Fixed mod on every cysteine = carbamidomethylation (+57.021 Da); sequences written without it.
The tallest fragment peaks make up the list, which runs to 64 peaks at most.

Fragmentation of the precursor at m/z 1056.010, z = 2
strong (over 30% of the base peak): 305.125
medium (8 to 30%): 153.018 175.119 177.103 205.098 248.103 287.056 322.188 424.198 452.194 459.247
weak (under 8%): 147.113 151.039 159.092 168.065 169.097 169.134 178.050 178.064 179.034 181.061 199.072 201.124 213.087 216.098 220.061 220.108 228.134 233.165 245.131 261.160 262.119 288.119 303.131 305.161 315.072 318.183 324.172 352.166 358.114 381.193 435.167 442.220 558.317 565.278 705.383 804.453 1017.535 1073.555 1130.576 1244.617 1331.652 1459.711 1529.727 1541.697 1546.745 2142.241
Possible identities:
1) [Carbamyl]-GFGFISQSNGGPDVFVHFR | high
Formula: C97H135N27O27
Calculated monoisotopic mass: 2110.0021 Da
Explained intensity: 80%
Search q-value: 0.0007
Neutral mass: 2110.005 Da
Residues whose order the peaks leave open: G1-F2, G11-D13
Fragment matches: 175.119 = y1, 177.103 = internal FG-CO, 201.124 = internal IS, 205.098 = internal FG, 213.087 = internal PD, 216.098 = internal SQ, 220.108 = a2, 233.165 = internal FI-CO, 248.103 = b2, 261.160 = internal FI, 303.131 = internal SQS, 305.125 = b3, 305.161 = y2-NH3, 318.183 = internal GFI, 322.188 = y2, 352.166 = internal FGF, 424.198 = a4, 442.220 = y3-NH3, 452.194 = b4, 459.247 = y3, 558.317 = y4, 565.278 = b5, 705.383 = y5, 804.453 = y6, 1073.555 = y9, 1130.576 = y10, 1244.617 = y11, 1331.652 = y12, 1459.711 = y13, 1529.727 = y14-NH3, 1546.745 = y14

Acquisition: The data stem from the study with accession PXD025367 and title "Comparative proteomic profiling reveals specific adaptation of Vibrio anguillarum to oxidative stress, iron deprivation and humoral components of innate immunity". Origin (species): Vibrio anguillarum. Digested with trypsin. Instrument: Q Exactive; fragmentation: HCD.